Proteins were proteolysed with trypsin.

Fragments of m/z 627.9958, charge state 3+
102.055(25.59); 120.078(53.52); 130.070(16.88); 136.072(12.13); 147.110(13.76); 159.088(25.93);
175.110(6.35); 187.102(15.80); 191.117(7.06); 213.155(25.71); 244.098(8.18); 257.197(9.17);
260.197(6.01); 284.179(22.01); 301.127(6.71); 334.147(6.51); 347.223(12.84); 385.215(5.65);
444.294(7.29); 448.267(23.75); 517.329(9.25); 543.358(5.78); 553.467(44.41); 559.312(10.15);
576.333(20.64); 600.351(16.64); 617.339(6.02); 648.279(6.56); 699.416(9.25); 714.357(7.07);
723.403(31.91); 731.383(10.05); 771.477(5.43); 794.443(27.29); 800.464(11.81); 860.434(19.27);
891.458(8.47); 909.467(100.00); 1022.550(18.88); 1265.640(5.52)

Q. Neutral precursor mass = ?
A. Computed: 1880.966 Da. Method: (m/z − 1.00728) × 3.

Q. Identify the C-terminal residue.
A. Lysine, symbol K.

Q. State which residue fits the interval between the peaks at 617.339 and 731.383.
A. Gap 114.044: asparagine (N), residue mass 114.043.

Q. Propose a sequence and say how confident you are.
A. VLAFWNEIDAFQTSLK [almost certain, 99%]

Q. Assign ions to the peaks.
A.
102.055,Imm-E
120.078,Imm-F
147.110,y1
260.197,y2
301.127,internal WN
347.223,y3
559.312,y5-NH3
576.333,y5
617.339,b5
714.357,b6-NH3
723.403,y6
731.383,b6
794.443,y7
860.434,b7
891.458,y8-H2O
909.467,y8
1022.550,y9
1265.640,y11